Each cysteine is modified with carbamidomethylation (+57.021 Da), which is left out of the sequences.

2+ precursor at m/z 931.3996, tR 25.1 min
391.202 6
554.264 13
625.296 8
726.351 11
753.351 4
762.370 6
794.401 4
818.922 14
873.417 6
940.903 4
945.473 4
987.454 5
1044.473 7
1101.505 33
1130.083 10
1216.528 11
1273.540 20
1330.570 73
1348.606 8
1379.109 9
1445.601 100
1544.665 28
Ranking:
* STEVDGGDGGNFTAYESR: confident, 99%
Molecular formula: C76H112N22O33
Calculated monoisotopic mass: 1860.7762 Da
Share of listed intensity explained: 82%
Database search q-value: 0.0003
From protein: Clathrin light chain 3 (At3g51890, F4J5M9)
Position in protein: 18-35
Taxon: Arabidopsis thaliana
What each peak is:
391.202 6 unassigned
554.264 13 y4
625.296 8 y5
726.351 11 y6
753.351 4 unassigned
762.370 6 unassigned
794.401 4 unassigned
818.922 14 unassigned
873.417 6 y7
940.903 4 unassigned
945.473 4 unassigned
987.454 5 y8
1044.473 7 y9
1101.505 33 y10
1130.083 10 unassigned
1216.528 11 y11
1273.540 20 y12
1330.570 73 y13
1348.606 8 unassigned
1379.109 9 unassigned
1445.601 100 y14
1544.665 28 y15

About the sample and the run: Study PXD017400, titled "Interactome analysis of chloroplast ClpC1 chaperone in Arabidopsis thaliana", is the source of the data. The sample analysed here came from Arabidopsis thaliana. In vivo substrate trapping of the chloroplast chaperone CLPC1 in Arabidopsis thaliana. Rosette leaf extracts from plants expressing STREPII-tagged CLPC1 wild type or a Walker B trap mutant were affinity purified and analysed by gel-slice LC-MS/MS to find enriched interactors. The sample: material: rosette leaf, StrepTactin affinity eluate. Digestion of the proteins employed trypsin. What were the spectra measured on? Q Exactive.